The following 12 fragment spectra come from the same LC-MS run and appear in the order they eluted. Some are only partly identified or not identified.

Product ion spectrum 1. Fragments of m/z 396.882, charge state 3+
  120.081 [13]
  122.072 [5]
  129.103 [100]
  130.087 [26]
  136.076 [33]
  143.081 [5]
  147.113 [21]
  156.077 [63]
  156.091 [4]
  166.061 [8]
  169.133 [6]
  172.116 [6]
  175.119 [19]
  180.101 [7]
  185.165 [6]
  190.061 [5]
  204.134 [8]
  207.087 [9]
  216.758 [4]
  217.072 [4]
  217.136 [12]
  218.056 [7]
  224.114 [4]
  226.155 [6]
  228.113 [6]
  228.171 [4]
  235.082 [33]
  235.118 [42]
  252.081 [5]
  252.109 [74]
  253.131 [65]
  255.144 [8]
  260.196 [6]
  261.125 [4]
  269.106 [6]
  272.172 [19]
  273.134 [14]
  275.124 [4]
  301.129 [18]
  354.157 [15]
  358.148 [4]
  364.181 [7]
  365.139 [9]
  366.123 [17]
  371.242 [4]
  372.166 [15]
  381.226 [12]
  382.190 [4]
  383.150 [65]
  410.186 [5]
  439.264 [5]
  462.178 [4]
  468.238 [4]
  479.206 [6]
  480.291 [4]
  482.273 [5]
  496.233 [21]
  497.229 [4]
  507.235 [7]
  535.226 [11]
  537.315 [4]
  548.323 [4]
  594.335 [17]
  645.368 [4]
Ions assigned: 252.109 is b2, 253.131 is y2, 383.150 is b3, 156.077 is y1, 235.118 is y2-H2O, 235.082 is b2-NH3, 496.233 is b4, 366.123 is b3-NH3, 594.335 is y6, 381.226 is y3, 365.139 is b3-H2O, 226.155 is internal KP, 479.206 is b4-NH3, 269.106 is internal HM, 537.315 is y5, 224.114 is a2, 480.291 is y4, 382.190 is internal HML, 228.171 is internal VK, 468.238 is a4
Leading candidate: NHMLVGGVKPH
Certainty: 99%
Protein: Dihydroorotase (pyrC, B4EYX5)
Precursor neutral mass: 1187.624 Da
Specificity: one end was not made by the enzyme

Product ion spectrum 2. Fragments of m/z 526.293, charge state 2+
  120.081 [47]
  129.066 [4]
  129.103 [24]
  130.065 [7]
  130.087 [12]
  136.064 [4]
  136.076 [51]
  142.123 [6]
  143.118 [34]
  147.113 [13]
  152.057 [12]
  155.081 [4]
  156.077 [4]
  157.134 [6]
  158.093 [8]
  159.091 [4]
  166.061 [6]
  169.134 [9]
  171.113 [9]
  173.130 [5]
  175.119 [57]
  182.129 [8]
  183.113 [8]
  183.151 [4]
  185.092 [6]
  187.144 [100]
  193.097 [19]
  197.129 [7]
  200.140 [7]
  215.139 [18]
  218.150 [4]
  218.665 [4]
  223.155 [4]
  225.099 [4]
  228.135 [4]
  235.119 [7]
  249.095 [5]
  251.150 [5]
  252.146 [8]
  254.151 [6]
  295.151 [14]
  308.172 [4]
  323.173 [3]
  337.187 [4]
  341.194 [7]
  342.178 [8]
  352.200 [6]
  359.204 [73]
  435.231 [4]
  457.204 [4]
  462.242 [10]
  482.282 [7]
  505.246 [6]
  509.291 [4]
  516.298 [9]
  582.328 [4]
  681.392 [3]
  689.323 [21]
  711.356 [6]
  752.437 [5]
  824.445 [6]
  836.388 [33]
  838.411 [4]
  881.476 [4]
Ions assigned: 143.118 is a2, 129.103 is y1-H2O, 147.113 is y1, 130.087 is y1-NH3, 171.113 is b2, 200.140 is y2-H2O, 341.194 is y7^2, 752.437 is y8, 881.476 is y9, 218.150 is y2, 582.328 is y6, 681.392 is y7
Leading candidate: AVEAVN[Ammonia-loss]GPIAK
Certainty: 35%
Precursor neutral mass: 1050.571 Da

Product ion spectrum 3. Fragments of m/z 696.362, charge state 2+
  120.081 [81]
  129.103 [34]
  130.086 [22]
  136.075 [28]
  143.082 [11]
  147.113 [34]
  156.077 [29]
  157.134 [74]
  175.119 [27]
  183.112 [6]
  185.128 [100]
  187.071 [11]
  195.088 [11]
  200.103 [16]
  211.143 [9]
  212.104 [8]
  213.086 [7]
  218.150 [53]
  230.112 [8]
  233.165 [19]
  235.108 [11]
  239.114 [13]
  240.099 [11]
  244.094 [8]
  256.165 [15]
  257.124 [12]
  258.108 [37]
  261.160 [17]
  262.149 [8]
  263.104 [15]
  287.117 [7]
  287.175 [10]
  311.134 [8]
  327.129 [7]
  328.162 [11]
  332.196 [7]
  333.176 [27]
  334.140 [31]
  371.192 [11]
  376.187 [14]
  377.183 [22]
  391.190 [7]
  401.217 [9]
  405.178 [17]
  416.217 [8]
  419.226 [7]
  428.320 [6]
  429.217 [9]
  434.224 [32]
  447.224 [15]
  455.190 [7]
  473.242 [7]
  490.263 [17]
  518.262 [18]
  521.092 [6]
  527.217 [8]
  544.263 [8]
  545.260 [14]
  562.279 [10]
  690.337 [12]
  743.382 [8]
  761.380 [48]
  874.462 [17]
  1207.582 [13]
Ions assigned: 185.128 is b2, 120.081 is immonium F, 157.134 is a2, 218.150 is y2, 761.380 is y7, 258.108 is internal AAD, 147.113 is y1, 129.103 is y1-H2O, 434.224 is y4, 334.140 is internal ADF, 333.176 is y3, 130.086 is y1-NH3, 233.165 is internal FI-CO, 518.262 is b5, 261.160 is internal FI, 874.462 is y8, 490.263 is a5, 405.178 is internal AADF, 200.103 is internal AQ, 447.224 is internal ADFI, 263.104 is internal DF, 256.165 is b3, 545.260 is y5-NH3, 376.187 is internal DFI, 690.337 is y6, 257.124 is internal QQ, 235.108 is internal DF-CO, 371.192 is b4, 328.162 is internal AQQ, 143.082 is internal AA, 187.071 is internal AD, 562.279 is y5, 429.217 is y8-NH3^2, 230.112 is internal QT, 212.104 is internal QT-H2O, 416.217 is y4-H2O, 332.196 is internal FIA
Leading candidate: IAADFIAQQTN[Deamidated]AK
Certainty: 99%
Protein: Aminotransferase (aspC, B4EVB7)
Precursor neutral mass: 1390.709 Da

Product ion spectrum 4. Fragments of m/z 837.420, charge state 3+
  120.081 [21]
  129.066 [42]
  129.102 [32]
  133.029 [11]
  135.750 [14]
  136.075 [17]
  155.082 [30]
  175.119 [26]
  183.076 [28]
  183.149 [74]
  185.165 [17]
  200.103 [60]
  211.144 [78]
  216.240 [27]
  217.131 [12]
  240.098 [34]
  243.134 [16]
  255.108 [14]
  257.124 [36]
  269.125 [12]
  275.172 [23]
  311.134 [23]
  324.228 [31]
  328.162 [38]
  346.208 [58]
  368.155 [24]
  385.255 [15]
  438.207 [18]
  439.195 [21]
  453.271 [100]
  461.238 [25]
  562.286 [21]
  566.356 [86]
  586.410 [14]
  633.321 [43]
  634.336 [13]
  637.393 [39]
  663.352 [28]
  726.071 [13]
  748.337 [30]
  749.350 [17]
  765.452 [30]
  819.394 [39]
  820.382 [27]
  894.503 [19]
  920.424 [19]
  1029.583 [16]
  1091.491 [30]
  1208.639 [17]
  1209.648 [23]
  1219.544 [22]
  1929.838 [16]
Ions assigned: 453.271 is b4, 566.356 is b5, 211.144 is b2, 183.149 is a2, 200.103 is internal AQ, 346.208 is y4, 633.321 is y7, 129.066 is internal AG, 637.393 is b6, 819.394 is y9, 328.162 is internal AQQ, 257.124 is internal QQ, 129.102 is y1-H2O, 324.228 is b3, 1091.491 is y12, 765.452 is b7, 748.337 is y8, 461.238 is y5, 275.172 is y3, 1219.544 is y14, 562.286 is y6, 920.424 is y10, 243.134 is internal LE
Leading candidate: PLLEIAQQQAQAGAGNTADATDAGAK
Certainty: 99%
Protein: Chaperone protein DnaK (dnaK, B4F2V5)
Precursor neutral mass: 2509.238 Da

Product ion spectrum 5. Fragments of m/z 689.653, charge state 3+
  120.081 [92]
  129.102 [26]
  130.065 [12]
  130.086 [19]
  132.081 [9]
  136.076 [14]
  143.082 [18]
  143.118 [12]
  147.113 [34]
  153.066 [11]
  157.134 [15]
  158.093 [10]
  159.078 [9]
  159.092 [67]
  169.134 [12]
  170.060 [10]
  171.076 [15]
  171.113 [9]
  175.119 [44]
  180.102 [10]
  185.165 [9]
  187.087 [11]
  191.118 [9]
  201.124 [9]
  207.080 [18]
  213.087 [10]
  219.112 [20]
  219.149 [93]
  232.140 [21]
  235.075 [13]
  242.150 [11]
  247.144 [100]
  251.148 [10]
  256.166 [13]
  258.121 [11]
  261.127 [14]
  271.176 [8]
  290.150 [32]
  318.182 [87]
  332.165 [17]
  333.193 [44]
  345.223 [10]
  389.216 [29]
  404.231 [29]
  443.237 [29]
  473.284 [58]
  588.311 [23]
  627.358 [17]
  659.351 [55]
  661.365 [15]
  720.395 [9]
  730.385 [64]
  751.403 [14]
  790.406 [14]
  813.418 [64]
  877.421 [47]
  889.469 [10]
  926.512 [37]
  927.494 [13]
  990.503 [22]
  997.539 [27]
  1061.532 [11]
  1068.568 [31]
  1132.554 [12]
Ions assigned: 159.092 is immonium W, 333.193 is y2, 147.113 is y1, 404.231 is y3, 129.102 is y1-H2O, 130.086 is y1-NH3, 207.080 is a2, 171.076 is b2-CH4SO, 661.365 is y6, 790.406 is y7, 235.075 is b2, 1132.554 is y10, 889.469 is y8
Leading candidate: M[Oxidation]STWRPC[Carbamidomethyl]DQVESAVAWK
Certainty: 90%
Protein: Transketolase (tktA, B4EUH6)
Precursor neutral mass: 2065.937 Da
Specificity: one end was not made by the enzyme

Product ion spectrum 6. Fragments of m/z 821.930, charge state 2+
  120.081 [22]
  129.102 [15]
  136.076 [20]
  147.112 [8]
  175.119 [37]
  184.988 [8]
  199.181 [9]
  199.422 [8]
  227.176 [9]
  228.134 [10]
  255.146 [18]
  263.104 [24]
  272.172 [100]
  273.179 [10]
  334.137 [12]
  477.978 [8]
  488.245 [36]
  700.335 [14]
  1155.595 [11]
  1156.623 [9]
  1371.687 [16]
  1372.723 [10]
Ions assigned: 272.172 is y2, 175.119 is y1, 488.245 is y4, 263.104 is b2, 120.081 is immonium F, 255.146 is y2-NH3, 1371.687 is b12, 700.335 is y6, 334.137 is b3, 1155.595 is b10, 228.134 is internal LN, 199.181 is internal IL-CO, 227.176 is internal IL
Leading candidate: FDALNILRPDSEPR
Certainty: 90%
Protein: Cysteine--tRNA ligase (cysS, B4F1M6)
Precursor neutral mass: 1641.845 Da
Specificity: one end was not made by the enzyme

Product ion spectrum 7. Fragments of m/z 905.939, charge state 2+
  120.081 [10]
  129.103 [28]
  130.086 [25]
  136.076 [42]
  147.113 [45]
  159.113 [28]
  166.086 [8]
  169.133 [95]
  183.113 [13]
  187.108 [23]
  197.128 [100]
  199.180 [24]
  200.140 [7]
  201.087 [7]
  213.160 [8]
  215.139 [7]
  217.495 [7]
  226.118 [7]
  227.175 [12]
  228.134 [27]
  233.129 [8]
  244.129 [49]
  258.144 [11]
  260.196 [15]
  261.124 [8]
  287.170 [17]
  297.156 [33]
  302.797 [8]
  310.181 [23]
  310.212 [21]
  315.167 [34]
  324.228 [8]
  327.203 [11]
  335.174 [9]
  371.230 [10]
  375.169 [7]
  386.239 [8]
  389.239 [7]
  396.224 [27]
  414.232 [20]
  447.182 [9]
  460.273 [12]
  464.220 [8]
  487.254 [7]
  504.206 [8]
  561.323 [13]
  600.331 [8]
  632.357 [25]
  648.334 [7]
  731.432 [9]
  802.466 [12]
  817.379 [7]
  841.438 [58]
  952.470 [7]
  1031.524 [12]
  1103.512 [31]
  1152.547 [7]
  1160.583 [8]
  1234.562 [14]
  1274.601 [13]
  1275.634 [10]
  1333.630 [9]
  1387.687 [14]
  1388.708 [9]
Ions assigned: 244.129 is b3, 147.113 is y1, 136.076 is immonium Y, 315.167 is b4, 297.156 is b4-H2O, 159.113 is a2, 129.103 is y1-H2O, 396.224 is b5-H2O, 228.134 is internal VGA, 130.086 is y1-NH3, 187.108 is b2, 414.232 is b5, 287.170 is a4, 327.203 is internal VGAV, 335.174 is y3, 447.182 is y4-NH3, 261.124 is y2-NH3, 464.220 is y4, 386.239 is a5, 226.118 is b3-H2O, 817.379 is y8-NH3, 648.334 is y6
Leading candidate: SVGAVVM[Oxidation]GPYADLAEGMK
Certainty: 90%
Protein: ATP synthase subunit alpha (atpA, B4F0E5)
Precursor neutral mass: 1809.863 Da
Specificity: one end was not made by the enzyme

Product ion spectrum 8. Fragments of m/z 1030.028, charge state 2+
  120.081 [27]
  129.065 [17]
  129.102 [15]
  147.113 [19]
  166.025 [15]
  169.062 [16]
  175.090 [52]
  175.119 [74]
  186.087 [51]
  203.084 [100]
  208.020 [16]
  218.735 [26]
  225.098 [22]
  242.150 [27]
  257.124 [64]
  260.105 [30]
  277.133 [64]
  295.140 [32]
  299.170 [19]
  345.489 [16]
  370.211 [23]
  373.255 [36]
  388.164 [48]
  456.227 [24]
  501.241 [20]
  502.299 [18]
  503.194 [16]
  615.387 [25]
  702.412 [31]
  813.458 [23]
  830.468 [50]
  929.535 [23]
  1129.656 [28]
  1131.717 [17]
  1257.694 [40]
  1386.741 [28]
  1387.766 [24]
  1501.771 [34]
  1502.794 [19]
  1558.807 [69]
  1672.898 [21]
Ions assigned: 203.084 is b2, 175.119 is y1, 1558.807 is y14, 257.124 is internal AGQ, 175.090 is a2, 186.087 is internal GQ, 830.468 is y7, 388.164 is b4, 1257.694 is y11, 373.255 is y3, 1501.771 is y13, 702.412 is y6, 260.105 is b3, 1386.741 is y12, 1129.656 is y10, 242.150 is internal QL, 615.387 is y5, 929.535 is y8, 813.458 is y7-NH3, 501.241 is b5, 299.170 is internal GQL, 502.299 is y4, 129.065 is internal AG
Leading candidate: MAGQLGN[Deamidated]EQVTVQSLEVVR
Certainty: 40%
Precursor neutral mass: 2058.041 Da

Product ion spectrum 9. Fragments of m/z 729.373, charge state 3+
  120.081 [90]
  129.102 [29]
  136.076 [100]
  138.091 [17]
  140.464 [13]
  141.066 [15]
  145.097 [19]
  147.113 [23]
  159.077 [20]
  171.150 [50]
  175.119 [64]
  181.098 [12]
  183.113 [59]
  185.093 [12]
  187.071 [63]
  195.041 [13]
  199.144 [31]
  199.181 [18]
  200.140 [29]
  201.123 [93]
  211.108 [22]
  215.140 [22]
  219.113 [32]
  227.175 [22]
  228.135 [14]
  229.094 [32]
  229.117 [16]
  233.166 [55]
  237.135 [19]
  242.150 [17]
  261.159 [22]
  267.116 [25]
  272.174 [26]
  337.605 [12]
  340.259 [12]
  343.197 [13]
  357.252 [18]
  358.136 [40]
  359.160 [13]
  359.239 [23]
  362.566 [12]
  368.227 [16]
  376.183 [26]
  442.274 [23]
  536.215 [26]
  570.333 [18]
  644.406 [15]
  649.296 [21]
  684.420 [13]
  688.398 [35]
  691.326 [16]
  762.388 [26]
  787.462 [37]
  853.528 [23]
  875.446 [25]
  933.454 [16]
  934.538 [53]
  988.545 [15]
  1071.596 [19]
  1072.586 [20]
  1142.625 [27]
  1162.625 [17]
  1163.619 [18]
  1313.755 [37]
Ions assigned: 201.123 is a2, 120.081 is immonium F, 175.119 is y1, 934.538 is y8, 787.462 is y7, 688.398 is y6, 1142.625 is y10, 359.239 is y3, 211.108 is b2-H2O, 1071.596 is y9, 229.117 is b2, 691.326 is b14-H2O^2, 343.197 is internal GLTA
Leading candidate: EVGEATAN[Deamidated]GLTAHFVSLEALR
Certainty: 90%
Protein: DNA ligase (ligA, B4EZR2)
Precursor neutral mass: 2185.097 Da

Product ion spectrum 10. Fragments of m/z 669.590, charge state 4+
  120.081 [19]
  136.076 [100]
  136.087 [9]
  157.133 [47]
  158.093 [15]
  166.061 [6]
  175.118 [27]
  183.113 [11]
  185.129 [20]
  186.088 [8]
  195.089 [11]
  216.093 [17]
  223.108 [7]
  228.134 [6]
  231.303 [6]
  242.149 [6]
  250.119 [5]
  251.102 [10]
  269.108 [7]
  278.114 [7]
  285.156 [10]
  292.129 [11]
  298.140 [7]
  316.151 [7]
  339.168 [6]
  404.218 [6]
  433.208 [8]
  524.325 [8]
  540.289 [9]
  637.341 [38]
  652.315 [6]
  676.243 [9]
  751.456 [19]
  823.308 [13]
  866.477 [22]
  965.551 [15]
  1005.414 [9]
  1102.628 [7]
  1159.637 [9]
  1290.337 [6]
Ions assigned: 136.076 is immonium Y, 157.133 is a2, 175.118 is y1, 866.477 is y8, 185.129 is b2, 120.081 is immonium F, 751.456 is y7, 965.551 is y9, 158.093 is y1-NH3, 195.089 is internal GH, 292.129 is internal YQ, 251.102 is internal SY, 1159.637 is y11, 524.325 is y4, 316.151 is internal LDS, 1102.628 is y10, 223.108 is internal SY-CO, 278.114 is internal NY, 298.140 is internal LDS-H2O, 228.134 is internal LN, 242.149 is internal QL, 250.119 is internal NY-CO
Leading candidate: ALLDSYQLNYGMFGHVDAGVLHVR
Certainty: 90%
Protein: D-2-hydroxyglutarate dehydrogenase (PMI1419, B4EX54)
Precursor neutral mass: 2674.331 Da

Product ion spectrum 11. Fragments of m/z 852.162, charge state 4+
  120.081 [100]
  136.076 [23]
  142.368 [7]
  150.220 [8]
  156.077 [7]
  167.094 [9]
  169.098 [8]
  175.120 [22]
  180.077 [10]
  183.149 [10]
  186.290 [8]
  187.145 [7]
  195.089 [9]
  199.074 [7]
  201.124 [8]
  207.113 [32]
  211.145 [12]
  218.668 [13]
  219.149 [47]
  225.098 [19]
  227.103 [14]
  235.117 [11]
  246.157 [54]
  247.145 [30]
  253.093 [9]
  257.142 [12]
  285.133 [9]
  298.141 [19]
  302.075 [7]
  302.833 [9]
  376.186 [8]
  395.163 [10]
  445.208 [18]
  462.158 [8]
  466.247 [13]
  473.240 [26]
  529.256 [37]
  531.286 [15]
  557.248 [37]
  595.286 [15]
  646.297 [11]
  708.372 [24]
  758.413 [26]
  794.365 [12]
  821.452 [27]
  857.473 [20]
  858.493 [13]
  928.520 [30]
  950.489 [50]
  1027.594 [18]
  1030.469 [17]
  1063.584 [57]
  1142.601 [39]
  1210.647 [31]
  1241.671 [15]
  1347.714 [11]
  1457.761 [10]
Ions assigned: 120.081 is immonium F, 1063.584 is y8, 950.489 is y7, 557.248 is b5, 529.256 is a5, 207.113 is a2, 1210.647 is y9, 821.452 is y6, 473.240 is internal PLFD, 708.372 is y5, 136.076 is immonium Y, 175.120 is y1, 225.098 is internal HD-CO, 298.141 is y4^2, 595.286 is y4, 227.103 is internal PE, 466.247 is y3, 257.142 is internal HF-CO, 211.145 is internal PL, 1347.714 is y10, 183.149 is internal PL-CO, 195.089 is internal GH, 167.094 is internal GH-CO, 285.133 is internal HF, 253.093 is internal HD, 169.098 is internal AP, 376.186 is internal LFD
Leading candidate: SFQGHPEASPGPHDAAPLFDHFIELIEQYR
Certainty: 90%
Protein: Carbamoyl phosphate synthase small chain (carA, B4F2U0)
Precursor neutral mass: 3404.619 Da
Specificity: one end was not made by the enzyme

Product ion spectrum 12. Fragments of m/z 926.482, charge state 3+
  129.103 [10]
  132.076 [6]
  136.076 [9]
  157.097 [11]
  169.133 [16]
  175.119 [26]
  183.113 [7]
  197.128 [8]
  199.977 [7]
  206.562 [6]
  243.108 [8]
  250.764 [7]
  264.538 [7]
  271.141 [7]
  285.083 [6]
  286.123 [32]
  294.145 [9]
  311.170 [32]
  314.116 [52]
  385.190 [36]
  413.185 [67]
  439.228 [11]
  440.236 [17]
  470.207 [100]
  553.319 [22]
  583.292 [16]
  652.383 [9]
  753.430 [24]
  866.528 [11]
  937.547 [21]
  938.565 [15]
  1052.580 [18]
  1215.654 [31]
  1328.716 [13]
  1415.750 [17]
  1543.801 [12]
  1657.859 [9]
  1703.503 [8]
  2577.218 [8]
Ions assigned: 470.207 is b5, 413.185 is b4, 314.116 is b3, 385.190 is a4, 286.123 is a3, 311.170 is internal VNP, 1215.654 is y10, 175.119 is y1, 753.430 is y6, 553.319 is y4, 937.547 is y8, 1052.580 is y9, 1415.750 is y12, 440.236 is y3, 583.292 is b6, 169.133 is internal PV-CO, 1328.716 is y11, 1543.801 is y13, 439.228 is internal PVNQ, 866.528 is y7, 157.097 is internal VG, 129.103 is internal VG-CO, 136.076 is immonium Y, 652.383 is y5, 1657.859 is y14, 243.108 is internal NQ, 197.128 is internal PV, 271.141 is internal GVN
Leading candidate: C[Pyro-carbamidomethyl]GIVGIAGVNPVNQSIYDALTVLQHR
Certainty: 70%
Precursor neutral mass: 2776.424 Da

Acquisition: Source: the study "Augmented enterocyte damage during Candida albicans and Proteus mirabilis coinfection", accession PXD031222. The study covers Candida albicans and Proteus mirabilis HI4320. Pellets were bead-beaten in SDS lysis buffer; supernatants were concentrated on C4 SPE. Proteins were reduced, alkylated, acetone-precipitated and digested with trypsin/LysC. Nano-LC on a 50 cm C18 column, positive ESI, Q Exactive HF data-dependent Top15 HCD, label-free. Conditions of this sample: strain: HI4320; medium: KBM cell culture medium; treatment: none (unconditioned medium); time: 5 h. Protein cleavage by trypsin. Mass spectrometer used: Q Exactive HF.